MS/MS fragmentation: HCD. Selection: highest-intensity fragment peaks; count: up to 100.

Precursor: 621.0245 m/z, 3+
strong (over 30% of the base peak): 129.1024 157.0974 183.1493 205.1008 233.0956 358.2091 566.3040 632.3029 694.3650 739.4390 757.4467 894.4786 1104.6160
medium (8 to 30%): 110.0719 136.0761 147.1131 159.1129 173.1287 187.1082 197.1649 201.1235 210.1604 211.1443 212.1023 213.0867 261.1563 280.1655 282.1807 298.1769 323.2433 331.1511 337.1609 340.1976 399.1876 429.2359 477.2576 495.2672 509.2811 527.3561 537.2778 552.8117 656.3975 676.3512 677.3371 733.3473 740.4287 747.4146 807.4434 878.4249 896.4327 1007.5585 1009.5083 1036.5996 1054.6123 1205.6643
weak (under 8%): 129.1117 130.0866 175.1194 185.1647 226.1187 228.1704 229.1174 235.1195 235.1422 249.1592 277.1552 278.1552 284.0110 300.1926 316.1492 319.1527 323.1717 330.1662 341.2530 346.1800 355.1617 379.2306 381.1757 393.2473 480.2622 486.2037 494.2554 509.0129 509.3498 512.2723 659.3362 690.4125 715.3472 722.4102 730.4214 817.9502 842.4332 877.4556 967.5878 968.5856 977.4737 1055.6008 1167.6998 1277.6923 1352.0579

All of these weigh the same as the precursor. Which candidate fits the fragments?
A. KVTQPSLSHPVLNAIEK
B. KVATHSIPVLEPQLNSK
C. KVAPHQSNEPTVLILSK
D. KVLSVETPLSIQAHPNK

Answer: D
Matching b and y ions: 2 for A, 3 for B, 2 for C and 21 for D.

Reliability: confident
Peaks accounted for:
y1+	147.1131
y2+	261.1563
y3+	358.2091
y4+	495.2672
y5+	566.3040
y6+	694.3650
y7+	807.4434
y8+	894.4786
y9+	1007.5585
y10+	1104.6160
y10++	552.8117
y11+	1205.6643
b2+	228.1704
b3+	341.2530
b5+	527.3561
b6+	656.3975
b7+	757.4467
b7++	379.2306
b9+	967.5878
b10+	1054.6123
b11+	1167.6998
y1-H2O+	129.1024
y1-NH3+	130.0866
y3-H2O+	340.1976
y4-H2O+	477.2576
y6-NH3+	677.3371
y8-NH3+	877.4556
y12-NH3++	659.3362
b2-H2O+	210.1604
b2-NH3+	211.1443
b3-H2O+	323.2433
b5-H2O+	509.3498
b7-H2O+	739.4390
b10-H2O+	1036.5996
SV-CO internal	159.1129
LS-CO internal	173.1287
SV internal	187.1082
LS internal	201.1235
PN internal	212.1023
VE internal	229.1174
HP internal	235.1195
PLS-H2O internal	280.1655
VLS-H2O internal	282.1807
PLS internal	298.1769
VLS internal	300.1926
SVE internal	316.1492
VET internal	330.1662
QAH internal	337.1609
LSVE internal	429.2359
immonium H	110.0719
b9+ M+1	968.5856